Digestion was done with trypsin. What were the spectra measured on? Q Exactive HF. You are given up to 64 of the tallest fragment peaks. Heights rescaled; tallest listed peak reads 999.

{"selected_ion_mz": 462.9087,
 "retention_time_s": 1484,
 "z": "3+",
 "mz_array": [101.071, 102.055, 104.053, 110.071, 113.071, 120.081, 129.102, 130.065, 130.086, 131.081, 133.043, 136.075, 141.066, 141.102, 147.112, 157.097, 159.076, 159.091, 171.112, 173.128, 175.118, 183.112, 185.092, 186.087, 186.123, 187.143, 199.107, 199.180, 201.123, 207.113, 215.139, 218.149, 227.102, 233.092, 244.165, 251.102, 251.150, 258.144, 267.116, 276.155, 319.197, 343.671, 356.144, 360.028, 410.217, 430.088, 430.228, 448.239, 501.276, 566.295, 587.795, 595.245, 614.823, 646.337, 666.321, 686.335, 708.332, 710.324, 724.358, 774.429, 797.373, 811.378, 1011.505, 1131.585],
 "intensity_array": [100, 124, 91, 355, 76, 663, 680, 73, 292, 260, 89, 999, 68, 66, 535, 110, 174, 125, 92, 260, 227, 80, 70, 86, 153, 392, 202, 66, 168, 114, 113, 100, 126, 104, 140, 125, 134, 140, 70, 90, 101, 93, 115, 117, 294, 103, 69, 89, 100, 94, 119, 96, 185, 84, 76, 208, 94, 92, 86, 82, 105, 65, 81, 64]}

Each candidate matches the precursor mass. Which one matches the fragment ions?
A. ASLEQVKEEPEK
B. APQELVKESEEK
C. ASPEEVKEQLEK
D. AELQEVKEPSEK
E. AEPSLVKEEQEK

Result: C, ASPEEVKEQLEK.

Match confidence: 99%
Explained peaks:
* 101.071 = imm. Q
* 102.055 = imm. E
* 129.102 = y_1-H2O
* 130.086 = y_1-NH3
* 131.081 = a_2
* 141.066 = b_2-H2O
* 147.112 = y_1
* 159.076 = b_2
* 258.144 = y_2-H2O
* 276.155 = y_2
* 356.144 = int PEE
* 410.217 = y_10 3+
* 566.295 = y_9 2+
* 614.823 = y_10 2+
* 646.337 = y_5
* 774.429 = y_6
* 1131.585 = y_9